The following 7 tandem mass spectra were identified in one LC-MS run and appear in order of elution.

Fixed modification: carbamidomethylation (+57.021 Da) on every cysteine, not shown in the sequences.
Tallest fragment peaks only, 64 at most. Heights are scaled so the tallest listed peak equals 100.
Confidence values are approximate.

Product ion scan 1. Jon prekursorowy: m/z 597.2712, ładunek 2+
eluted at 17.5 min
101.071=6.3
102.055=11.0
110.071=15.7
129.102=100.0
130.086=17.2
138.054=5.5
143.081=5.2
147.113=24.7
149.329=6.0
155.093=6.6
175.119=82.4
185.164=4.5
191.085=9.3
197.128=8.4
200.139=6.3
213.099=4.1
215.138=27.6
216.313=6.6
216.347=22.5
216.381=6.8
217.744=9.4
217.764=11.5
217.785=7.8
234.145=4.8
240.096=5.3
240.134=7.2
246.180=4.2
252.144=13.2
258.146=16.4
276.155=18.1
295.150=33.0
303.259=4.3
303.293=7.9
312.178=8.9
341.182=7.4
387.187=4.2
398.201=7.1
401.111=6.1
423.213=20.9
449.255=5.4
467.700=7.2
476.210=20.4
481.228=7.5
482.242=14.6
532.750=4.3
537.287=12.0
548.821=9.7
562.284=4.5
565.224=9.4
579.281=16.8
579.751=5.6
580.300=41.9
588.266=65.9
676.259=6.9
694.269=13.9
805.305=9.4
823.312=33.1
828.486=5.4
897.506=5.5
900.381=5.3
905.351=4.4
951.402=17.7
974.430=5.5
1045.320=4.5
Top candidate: ELKEECEEK
Probability: 99%
Precursor mass error: -0.3 ppm
Cleavages seen: 7 of 8
Order not shown by the fragments: C6-E7
Peaks accounted for:
102.055	a1
129.102	y1-H2O
130.086	y1-NH3
147.113	y1
215.138	a2
258.146	y2-H2O
276.155	y2
387.187	y3-H2O
476.210	y7++
532.750	y8++
565.224	y4
588.266	precursor-H2O++
676.259	y5-H2O
694.269	y5
805.305	y6-H2O
823.312	y6
900.381	b7-H2O
951.402	y7

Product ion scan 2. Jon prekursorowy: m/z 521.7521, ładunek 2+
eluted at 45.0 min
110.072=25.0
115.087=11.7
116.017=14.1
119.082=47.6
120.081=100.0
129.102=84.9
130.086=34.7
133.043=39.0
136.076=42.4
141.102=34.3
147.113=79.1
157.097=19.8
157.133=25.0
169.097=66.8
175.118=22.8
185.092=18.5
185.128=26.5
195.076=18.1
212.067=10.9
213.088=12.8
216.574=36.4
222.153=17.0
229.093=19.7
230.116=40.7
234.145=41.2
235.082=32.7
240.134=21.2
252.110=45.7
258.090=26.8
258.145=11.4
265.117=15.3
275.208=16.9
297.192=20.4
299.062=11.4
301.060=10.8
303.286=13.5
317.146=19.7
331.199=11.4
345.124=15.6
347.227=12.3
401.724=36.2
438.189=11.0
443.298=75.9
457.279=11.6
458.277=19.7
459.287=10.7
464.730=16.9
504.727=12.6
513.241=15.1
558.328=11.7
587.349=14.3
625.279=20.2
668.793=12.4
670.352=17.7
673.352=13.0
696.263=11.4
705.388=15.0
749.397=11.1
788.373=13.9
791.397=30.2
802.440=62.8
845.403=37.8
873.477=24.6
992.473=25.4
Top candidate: NHWEELSK
Probability: 99%
Precursor mass error: +1.6 ppm
Cleavages seen: 6 of 7
Order not shown by the fragments: none
Peaks accounted for:
110.072	imm H
129.102	y1-H2O
130.086	y1-NH3
147.113	y1
234.145	y2
235.082	b2-NH3
252.110	b2
347.227	y3
438.189	b3
464.730	y7++
513.241	precursor-NH3++
791.397	y6
Probably mixed in: TQSPCFGDDDPAKK/3 at m/z 522.57, with y2 275.208, b3 317.146, y4 443.298, y5 558.328, y6 673.352, y7 788.373, y8 845.403, y9 992.473

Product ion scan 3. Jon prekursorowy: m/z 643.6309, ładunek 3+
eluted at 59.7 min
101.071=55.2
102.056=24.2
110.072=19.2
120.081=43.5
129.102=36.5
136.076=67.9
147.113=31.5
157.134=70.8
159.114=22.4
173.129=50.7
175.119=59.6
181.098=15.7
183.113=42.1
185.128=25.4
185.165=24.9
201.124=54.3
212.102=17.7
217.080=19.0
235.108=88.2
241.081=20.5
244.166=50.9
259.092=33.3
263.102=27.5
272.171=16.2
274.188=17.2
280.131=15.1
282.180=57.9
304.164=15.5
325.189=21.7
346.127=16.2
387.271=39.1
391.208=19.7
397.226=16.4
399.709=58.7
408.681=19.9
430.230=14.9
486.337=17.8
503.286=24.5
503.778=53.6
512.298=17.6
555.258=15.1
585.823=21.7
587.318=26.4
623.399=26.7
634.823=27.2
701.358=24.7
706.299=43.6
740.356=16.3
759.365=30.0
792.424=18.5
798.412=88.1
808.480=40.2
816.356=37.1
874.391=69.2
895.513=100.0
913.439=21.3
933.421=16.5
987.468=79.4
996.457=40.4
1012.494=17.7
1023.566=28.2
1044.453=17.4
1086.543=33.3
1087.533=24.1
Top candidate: AISEEEEEVDPNTQNPK
Probability: 99%
Precursor mass error: +3.2 ppm
Cleavages seen: 7 of 16
Order not shown by the fragments: A1-I2, S3-V9, T13-N15
Peaks accounted for:
101.071	imm Q
102.056	imm E
129.102	y1-H2O
147.113	y1
157.134	a2
185.128	b2
244.166	y2
399.709	y7++
587.318	y5
701.358	y6
798.412	y7
913.439	y8
Probably mixed in: DFQSGQHVIVR/2 at m/z 643.34, with y1 175.119, b2 263.102, y2 274.188, y3 387.271, y4 486.337, y5 623.399, y7 808.480, y8 895.513, y9 1023.566

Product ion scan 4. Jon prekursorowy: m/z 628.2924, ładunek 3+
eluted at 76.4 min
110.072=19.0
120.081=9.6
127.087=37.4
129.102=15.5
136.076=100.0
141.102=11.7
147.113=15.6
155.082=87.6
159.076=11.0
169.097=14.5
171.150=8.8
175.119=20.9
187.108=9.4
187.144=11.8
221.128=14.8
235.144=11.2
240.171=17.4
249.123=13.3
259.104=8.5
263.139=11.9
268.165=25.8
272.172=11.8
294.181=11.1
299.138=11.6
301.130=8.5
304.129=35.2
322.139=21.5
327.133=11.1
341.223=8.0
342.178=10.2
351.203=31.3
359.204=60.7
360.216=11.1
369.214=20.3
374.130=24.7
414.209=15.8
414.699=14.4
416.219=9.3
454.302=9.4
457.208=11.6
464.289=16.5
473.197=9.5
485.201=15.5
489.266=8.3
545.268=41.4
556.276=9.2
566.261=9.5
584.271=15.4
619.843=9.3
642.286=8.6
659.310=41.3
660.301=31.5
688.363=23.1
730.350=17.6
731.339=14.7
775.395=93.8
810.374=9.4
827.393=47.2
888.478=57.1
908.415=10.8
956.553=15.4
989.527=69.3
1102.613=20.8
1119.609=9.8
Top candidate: ASYYVVSGNDPANGEPSR
Probability: 99%
Precursor mass error: +3.2 ppm
Cleavages seen: 10 of 17
Order not shown by the fragments: A1-S2, V6-G8, N9-P11, G14-E15, P16-S17
Peaks accounted for:
136.076	imm Y
159.076	b2
175.119	y1
259.104	internal SGN
304.129	b3-H2O
322.139	b3
342.178	y3-NH3
359.204	y3
374.130	internal SGND
457.208	a4
485.201	b4
545.268	y5
556.276	a5
566.261	b5-H2O
584.271	b5
642.286	y6-NH3
659.310	y6
730.350	y7
810.374	y8-NH3
827.393	b8
Probably mixed in: GPLTISAQENVK/2 at m/z 628.85, with y1 147.113, b2 155.082, b3 268.165, b4 369.214, y4 489.266, y6 688.363, y7 775.395, y8 888.478, y9 989.527, y10 1102.613

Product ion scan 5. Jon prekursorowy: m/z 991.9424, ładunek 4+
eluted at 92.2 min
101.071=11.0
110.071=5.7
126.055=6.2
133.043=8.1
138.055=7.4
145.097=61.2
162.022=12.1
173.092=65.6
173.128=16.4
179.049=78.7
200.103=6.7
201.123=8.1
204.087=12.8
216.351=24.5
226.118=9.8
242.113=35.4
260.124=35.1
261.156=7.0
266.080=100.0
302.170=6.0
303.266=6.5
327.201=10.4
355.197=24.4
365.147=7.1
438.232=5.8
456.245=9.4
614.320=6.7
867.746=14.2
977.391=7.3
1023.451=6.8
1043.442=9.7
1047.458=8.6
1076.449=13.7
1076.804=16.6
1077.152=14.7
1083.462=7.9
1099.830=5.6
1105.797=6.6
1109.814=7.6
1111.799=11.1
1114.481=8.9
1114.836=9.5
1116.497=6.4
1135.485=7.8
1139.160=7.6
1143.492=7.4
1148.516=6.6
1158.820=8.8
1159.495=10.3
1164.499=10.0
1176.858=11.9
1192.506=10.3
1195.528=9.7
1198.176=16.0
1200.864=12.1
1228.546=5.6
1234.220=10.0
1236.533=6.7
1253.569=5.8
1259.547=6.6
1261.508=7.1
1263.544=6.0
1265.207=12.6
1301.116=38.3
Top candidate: TASLTSASSVDGSRPQACTHSESSEGLGQVNHTMEVSC
Probability: 90%
Precursor mass error: +3.4 ppm
Cleavages seen: 12 of 37
Order not shown by the fragments: T1-A2, S8-L27, G28-Q29, N31-E35
Peaks accounted for:
101.071	imm Q
110.071	imm H
133.043	imm C(cam)
145.097	a2
173.092	b2
173.128	internal SL-CO
179.049	y1
200.103	internal QA
201.123	internal SL
226.118	internal PQ
242.113	b3-H2O
260.124	b3
266.080	y2
302.170	internal SLT
355.197	b4-H2O
365.147	y3
456.245	b5-H2O
614.320	b7-H2O
977.391	y8
1076.449	y9
1111.799	y31+++
1135.485	y32+++
1164.499	y33+++
1198.176	y34+++
1200.864	b35+++
1261.508	y11

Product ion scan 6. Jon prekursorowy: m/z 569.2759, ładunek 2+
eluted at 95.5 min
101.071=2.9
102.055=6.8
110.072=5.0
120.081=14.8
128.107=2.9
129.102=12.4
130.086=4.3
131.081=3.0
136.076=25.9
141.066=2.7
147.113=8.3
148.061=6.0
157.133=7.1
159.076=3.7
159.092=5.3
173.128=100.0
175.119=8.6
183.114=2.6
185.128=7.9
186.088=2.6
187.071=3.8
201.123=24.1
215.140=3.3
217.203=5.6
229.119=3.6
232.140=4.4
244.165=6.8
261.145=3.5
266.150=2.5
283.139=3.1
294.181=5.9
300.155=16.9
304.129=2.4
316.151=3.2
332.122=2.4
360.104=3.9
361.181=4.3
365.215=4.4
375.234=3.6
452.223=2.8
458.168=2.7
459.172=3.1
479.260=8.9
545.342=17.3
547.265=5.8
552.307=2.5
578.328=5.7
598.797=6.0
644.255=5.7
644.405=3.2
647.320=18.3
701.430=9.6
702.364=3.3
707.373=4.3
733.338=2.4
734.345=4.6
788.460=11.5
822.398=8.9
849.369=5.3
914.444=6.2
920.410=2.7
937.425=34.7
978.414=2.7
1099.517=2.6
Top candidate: SLDDEVNAFK
Probability: 99%
Precursor mass error: +2.0 ppm
Cleavages seen: 8 of 9
Order not shown by the fragments: S1-L2
Peaks accounted for:
102.055	imm E
120.081	imm F
129.102	y1-H2O
130.086	y1-NH3
147.113	y1
173.128	a2
183.114	b2-H2O
186.088	internal NA
201.123	b2
229.119	internal LD
294.181	y2
316.151	b3
360.104	internal DDE
365.215	y3
459.172	internal DDEV
479.260	y4
578.328	y5
707.373	y6
822.398	y7
937.425	y8
Probably mixed in: IADLPPANPDHIGGYR/3 at m/z 569.29, with y1 175.119, b2 185.128, b3 300.155, y4 452.223, y6 702.364, y8 914.444

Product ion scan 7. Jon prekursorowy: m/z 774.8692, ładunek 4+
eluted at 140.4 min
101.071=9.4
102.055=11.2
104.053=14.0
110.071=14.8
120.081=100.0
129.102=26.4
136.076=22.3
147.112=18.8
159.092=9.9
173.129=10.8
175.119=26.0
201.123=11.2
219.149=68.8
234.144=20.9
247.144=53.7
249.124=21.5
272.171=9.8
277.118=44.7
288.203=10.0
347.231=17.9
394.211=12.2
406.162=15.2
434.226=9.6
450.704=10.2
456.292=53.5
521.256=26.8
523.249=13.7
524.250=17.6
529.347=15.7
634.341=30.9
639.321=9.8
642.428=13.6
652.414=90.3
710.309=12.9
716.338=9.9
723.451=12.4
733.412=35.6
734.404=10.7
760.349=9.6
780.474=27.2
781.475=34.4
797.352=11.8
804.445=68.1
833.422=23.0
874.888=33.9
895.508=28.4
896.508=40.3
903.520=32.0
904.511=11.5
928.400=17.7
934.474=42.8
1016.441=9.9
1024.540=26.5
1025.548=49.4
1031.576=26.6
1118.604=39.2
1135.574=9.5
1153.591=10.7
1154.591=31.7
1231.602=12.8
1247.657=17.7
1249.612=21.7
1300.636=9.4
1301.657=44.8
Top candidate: KFEPHLYSLDSNSDDVDSLTDEEILSK
Probability: 90%
Precursor mass error: +0.6 ppm
Cleavages seen: 8 of 26
Order not shown by the fragments: K1-H5, L6-D15, D17-L19, D21-I24
Peaks accounted for:
102.055	imm E
110.071	imm H
120.081	imm F
129.102	y1-H2O
136.076	imm Y
147.112	y1
234.144	y2
347.231	y3
639.321	b5
833.422	y7
874.888	b15++
934.474	y8
1016.441	b18-H2O++
1231.602	y11-H2O
1249.612	y11
Probably mixed in: HKEECLMFESGAVAVLSSAEK/3 at m/z 774.71, with y4 434.226, y5 521.256, y6 634.341, y8 804.445, b7 928.400, y11 1031.576, y12 1118.604

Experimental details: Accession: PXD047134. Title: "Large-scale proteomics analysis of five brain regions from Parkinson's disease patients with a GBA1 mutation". Derived from Homo sapiens. Tissue lysed in 5% SDS, S-Trap digestion with trypsin, nanoUPLC C18 (T3 HSS) 150 min gradient, Q Exactive HFX, data-dependent acquisition Top20. Experimental condition: material: brain tissue; clinical group: idiopathic Parkinson's disease. The digestion used trypsin. Fragmentation technique: HCD.